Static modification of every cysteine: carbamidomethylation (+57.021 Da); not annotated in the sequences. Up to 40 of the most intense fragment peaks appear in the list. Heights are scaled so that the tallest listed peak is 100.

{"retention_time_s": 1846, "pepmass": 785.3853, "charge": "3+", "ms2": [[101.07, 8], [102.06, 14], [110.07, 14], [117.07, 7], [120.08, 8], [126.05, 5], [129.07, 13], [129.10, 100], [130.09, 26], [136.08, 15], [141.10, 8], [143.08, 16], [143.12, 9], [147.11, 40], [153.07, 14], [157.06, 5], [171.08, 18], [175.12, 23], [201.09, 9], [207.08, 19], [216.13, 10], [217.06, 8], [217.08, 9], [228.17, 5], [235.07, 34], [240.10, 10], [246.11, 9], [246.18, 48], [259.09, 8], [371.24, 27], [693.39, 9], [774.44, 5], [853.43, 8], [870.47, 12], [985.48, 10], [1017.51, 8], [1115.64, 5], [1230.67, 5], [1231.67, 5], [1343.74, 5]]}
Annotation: 147.11 [y1 +K], 246.18 [y2 +V], 774.44 [y6], 1115.64 [y9 +LLD], 1230.67 [y10 +D], 1343.74 [y11 +I], 235.07 [b2 +M[+15.9949]S], 129.10 [y1-H2O], 130.09 [y1-NH3], 228.17 [y2-H2O], 171.08 [b2-CH4SO], 217.06 [b2-H2O], 207.08 [a2], 102.06 [imm E], 1231.67 [y10 M+1]
Hits:
#1 M[+15.9949]SSSEEESKIDLLDRKEDVK | 0.90
Modifications: oxidation on M1 | Source protein: Tyrosine--tRNA ligase, cytoplasmic (YARS1, P54577) | Location: 223-242 | Precursor neutral mass: 2353.134 Da | Order not fixed by the main ion series: M1-S2, S3-K9, L12-D14, R15-D18

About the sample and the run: Source species: Homo sapiens. Sample details: strain: HUVEC (primary human umbilical vein endothelial cells); material: endothelial cells; extract: cytoplasmic protein fraction; treatment: untreated control; method: Q Exactive, data-dependent acquisition, label-free. The peptides result from digestion with trypsin. MS/MS fragmentation: HCD.